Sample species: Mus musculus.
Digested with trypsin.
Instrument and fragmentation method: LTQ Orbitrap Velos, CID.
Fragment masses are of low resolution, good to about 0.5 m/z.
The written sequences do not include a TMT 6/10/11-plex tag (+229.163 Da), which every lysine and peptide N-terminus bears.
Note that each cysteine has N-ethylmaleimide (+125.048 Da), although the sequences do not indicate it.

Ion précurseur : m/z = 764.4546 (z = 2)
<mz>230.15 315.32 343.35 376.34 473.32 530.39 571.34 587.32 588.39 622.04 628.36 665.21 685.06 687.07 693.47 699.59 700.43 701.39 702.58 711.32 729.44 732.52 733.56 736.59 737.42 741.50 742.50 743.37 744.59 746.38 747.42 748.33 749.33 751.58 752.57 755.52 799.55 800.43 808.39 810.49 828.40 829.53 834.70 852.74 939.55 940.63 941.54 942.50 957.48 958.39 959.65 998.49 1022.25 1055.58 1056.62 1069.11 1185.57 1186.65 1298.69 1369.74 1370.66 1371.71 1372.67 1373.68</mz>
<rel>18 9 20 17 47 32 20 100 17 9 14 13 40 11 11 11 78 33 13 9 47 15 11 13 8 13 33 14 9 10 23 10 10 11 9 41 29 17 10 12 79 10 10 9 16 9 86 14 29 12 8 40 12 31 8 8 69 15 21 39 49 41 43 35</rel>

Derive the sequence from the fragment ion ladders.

With m/z 764.4546 and charge 2+, the precursor has a neutral mass of 1526.895 Da.

y ions, from the C-terminus, starting at water plus a proton (19.018):
y1 376.34: +357.32 = K(+229.16)
y2 473.32: +96.98 = P
y3 530.39: +57.07 = G
y4 587.32: +56.93 = G
y5 700.43: +113.11 = L/I
y6 799.55: +99.12 = V
y8 957.48: +157.93 = a gap that may be A + S, or G + T (this step gives no order)
y9 1185.57: +228.09 = C(+125.05)
Delta mass, final y ion to intact peptide (MH+): 342.33 = L/I with the terminal +229.16

b series, reading in from the N-terminus, initial value a proton (1.007):
b1 343.35: +342.34 = L/I with the terminal +229.16
b2 571.34: +227.99 = C(+125.05)
b3 628.36: +57.02 = G
b4 729.44: +101.08 = T
b5 828.40: +98.96 = V
b6 941.54: +113.14 = L/I
b7 998.49: +56.95 = G
b8 1055.58: +57.09 = G
From the final b ion to the full peptide (MH+, water subtracted): 454.31 = a gap that may be K(+229.16) + P (this step gives no order)

The assignment is LCGTVLGGPK, and calculation gives its mass as 1526.890 Da. The mass differences alone cannot distinguish L from I.

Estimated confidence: 99%
Peak identities: a1 (315.32); b1 (343.35); y1 (376.34); y2 (473.32); y3 (530.39); b2 (571.34); y4 (587.32); y4 M+1 (588.39); b3 (628.36); y5 (700.43); y5 M+1 (701.39); b4-H2O (711.32); b4 (729.44); precursor-H2O 2+ (755.52); y6 (799.55); y6 M+1 (800.43); b5-H2O (810.49); b5 (828.40); b5 M+1 (829.53); y8-H2O (939.55); y8-H2O M+1 (940.63); b6 (941.54); b6 M+1 (942.50); y8 (957.48); y8 M+1 (958.39); b7 (998.49); b8 (1055.58); b8 M+1 (1056.62); y9 (1185.57); y9 M+1 (1186.65)